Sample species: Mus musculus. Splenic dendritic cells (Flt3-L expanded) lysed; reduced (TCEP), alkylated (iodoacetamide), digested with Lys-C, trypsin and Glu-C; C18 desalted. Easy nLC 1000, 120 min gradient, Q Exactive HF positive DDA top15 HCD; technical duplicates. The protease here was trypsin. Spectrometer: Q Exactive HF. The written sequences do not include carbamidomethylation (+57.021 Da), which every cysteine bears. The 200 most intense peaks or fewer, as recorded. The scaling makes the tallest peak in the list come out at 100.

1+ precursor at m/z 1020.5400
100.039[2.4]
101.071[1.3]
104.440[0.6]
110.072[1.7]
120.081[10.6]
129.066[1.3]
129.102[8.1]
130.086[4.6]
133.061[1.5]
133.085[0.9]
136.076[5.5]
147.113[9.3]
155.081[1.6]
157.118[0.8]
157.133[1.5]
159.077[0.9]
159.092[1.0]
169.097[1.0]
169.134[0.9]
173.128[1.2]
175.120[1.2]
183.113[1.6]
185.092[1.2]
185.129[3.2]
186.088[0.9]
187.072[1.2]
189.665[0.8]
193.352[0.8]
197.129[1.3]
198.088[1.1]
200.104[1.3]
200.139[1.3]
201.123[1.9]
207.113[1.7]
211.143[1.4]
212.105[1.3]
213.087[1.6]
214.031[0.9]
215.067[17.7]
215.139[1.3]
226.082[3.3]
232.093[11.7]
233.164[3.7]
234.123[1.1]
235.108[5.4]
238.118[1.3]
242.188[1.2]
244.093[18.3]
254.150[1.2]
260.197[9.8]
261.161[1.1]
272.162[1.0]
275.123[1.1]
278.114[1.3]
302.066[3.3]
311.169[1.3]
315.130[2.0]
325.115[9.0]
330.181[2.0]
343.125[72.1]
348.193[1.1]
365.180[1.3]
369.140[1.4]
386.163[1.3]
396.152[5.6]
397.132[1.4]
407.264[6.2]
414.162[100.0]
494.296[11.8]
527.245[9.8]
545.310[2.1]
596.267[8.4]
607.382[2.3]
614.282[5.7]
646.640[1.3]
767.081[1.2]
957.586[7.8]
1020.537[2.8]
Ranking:
#1 (+42.01)-GDQALSFLK, probability 99%
Share of listed intensity explained: 79%
Cleavages seen: 8 of 8
Species: Mus musculus
Order not shown by the fragments: none
Fragment matches: b(1) 100.04, Q immonium 101.07, F immonium 120.08, y(1)-H2O 129.10, y(1) 147.11, internal-AL-CO 157.13, internal-LS-CO 173.13, internal-LS-H2O 183.11, internal-AL 185.13, a(2) 187.07, internal-QA 200.10, internal-LS 201.12, internal-SF-CO 207.11, b(2) 215.07, internal-FL-CO 233.16, internal-SF 235.11, y(2)-H2O 242.19, internal-DQ 244.09, internal-ALS-H2O 254.15, y(2) 260.20, internal-FL 261.16, internal-ALS 272.16, a(3) 315.13, internal-LSF-H2O 330.18, b(3) 343.13, internal-LSF 348.19, b(4)-H2O 396.15, b(4)-NH3 397.13, y(3) 407.26, b(4) 414.16, y(4) 494.30, b(5) 527.25, b(6)-H2O 596.27, y(5) 607.38, b(6) 614.28, precursor 1020.54